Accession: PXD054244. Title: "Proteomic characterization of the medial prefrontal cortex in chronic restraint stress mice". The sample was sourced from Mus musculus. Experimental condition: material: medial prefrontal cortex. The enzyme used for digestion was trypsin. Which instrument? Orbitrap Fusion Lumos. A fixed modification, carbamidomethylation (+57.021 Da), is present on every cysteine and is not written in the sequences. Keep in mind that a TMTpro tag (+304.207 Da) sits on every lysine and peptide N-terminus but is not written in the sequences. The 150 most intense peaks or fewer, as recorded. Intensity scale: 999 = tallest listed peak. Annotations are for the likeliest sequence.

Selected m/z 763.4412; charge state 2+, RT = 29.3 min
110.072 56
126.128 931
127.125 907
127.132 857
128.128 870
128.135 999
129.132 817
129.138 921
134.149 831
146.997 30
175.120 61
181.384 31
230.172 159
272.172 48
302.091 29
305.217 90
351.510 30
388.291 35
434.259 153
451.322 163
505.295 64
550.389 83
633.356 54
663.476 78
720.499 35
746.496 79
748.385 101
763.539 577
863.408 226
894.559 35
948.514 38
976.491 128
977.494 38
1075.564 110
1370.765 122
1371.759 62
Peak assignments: 451.322 is y1 | 550.389 is y2 | 663.476 is y3 | 434.259 is b1 | 505.295 is b2 | 633.356 is b3 | 748.385 is b4 | 863.408 is b5 | 976.491 is b6 | 1075.564 is b7 | 305.217 is tag ion | 126.128 is tag reporter | 127.125 is tag reporter | 127.132 is tag reporter | 128.128 is tag reporter | 128.135 is tag reporter | 129.132 is tag reporter | 129.138 is tag reporter | 134.149 is tag reporter | 977.494 is b6 13C
Ranking: {"EAQDDLVK": "firm"}
PTMs: only the fixed ones; Elemental formula: C54[13C]14H114N12[15N]4O22; Calculated monoisotopic mass: 1524.8645 Da; Precursor error: +2.2 ppm; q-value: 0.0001; Neutral mass: 1524.868 Da